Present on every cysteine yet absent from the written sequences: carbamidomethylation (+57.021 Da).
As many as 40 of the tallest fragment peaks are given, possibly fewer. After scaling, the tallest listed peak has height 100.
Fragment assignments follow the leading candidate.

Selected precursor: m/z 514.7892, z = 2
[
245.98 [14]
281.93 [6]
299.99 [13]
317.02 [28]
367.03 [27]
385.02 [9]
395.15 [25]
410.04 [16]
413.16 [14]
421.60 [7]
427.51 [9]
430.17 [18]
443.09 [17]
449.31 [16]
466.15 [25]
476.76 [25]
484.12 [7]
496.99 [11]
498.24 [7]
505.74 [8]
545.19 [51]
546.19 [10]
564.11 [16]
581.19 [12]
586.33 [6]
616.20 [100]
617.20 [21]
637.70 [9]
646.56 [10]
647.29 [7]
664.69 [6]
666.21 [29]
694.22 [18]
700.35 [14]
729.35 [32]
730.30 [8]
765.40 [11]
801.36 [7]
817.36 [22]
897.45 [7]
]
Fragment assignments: 245.98 -> y2+ +AR, 317.02 -> y3+ +A, 430.17 -> y4+ +I, 545.19 -> y5+ +D, 616.20 -> y6+ +A, 729.35 -> y7+ +I, 421.60 -> y8++ +L, 299.99 -> b3+ +EGL, 413.16 -> b4+ +I, 484.12 -> b5+ +A, 281.93 -> b3-H2O+, 395.15 -> b4-H2O+, 466.15 -> b5-H2O+, 581.19 -> b6-H2O+, 694.22 -> b7-H2O+, 505.74 -> prec-H2O++, 546.19 -> y5+ isotope, 617.20 -> y6+ isotope, 730.30 -> y7+ isotope
Likeliest peptide: EGLIADIAAR
ID confidence: low
Not ruled out: EGLLADIAAR - low
These differ only by I and L, which have the same mass.

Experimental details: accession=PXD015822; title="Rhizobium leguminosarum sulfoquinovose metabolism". The sample was obtained from Rhizobium cf. leguminosarum. Protease: trypsin. Run on LTQ Orbitrap Elite, fragmented with CID. Fragment m/z values are accurate only to about 0.5.